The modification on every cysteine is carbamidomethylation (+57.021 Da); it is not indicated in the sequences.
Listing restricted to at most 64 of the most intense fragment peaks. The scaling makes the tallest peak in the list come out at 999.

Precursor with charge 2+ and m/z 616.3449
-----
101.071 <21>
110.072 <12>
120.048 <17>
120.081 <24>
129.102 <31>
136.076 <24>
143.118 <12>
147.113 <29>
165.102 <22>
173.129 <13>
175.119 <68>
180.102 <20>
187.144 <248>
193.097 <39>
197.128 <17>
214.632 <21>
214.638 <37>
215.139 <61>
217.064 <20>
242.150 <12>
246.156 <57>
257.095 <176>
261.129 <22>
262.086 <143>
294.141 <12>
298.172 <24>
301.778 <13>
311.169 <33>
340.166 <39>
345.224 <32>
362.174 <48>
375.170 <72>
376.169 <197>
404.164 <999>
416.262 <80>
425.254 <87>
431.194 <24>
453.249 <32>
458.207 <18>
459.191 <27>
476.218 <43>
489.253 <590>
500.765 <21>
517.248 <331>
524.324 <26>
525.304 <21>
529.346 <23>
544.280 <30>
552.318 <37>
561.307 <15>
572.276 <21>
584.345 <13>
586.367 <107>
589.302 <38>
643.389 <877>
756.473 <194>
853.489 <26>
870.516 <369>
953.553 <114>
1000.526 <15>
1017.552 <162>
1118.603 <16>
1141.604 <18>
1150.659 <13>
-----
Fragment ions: {"y1 +R": 175.119, "y2 +A": 246.156, "y3 +V": 345.224, "y4 +A": 416.262, "y5 +L": 529.346, "y6 +G": 586.367, "y7 +G": 643.389, "y8 +L": 756.473, "y9 +N": 870.516, "y10 +M(ox)": 1017.552, "b2 +TL": 215.139, "b3 +M(ox)": 362.174, "b4 +N": 476.218, "b5 +L": 589.302, "y9-NH3": 853.489, "y10-CH4SO": 953.553, "y10-NH3": 1000.526, "y10-NH3(2+)": 500.765, "b2-H2O": 197.128, "b4-H2O": 458.207, "b4-NH3": 459.191, "b5-CH4SO": 525.304, "b5-NH3": 572.276, "a2": 187.144, "a5": 561.307, "parent-CH4SO(2+)": 584.345, "int GLA": 242.150, "int M(ox)N": 262.086, "int LM(ox)N": 375.170}
Plausible peptides:
  TLM(ox)NLGGLAVAR	firm, 99%
Modified residues: oxidation on M3
Intensity explained: 49%
Bond coverage: 10 of 11
From protein: Transgelin-2 (TAGLN2, P37802)
Residues: 128-139
Organism: Homo sapiens
Precursor neutral mass: 1230.675 Da
Residues the ladder does not order: T1-L2

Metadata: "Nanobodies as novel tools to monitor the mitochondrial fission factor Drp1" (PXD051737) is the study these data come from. Taxon: Homo sapiens. Recorded for this sample: strain: HEK293; material: cell lysate pull-down (bound fraction); extract: nanotrap immunoprecipitation. Proteolysis: trypsin. The peptides were measured on Q Exactive HF. Where isotope peaks gave a fragment's charge, it was converted to its singly charged m/z.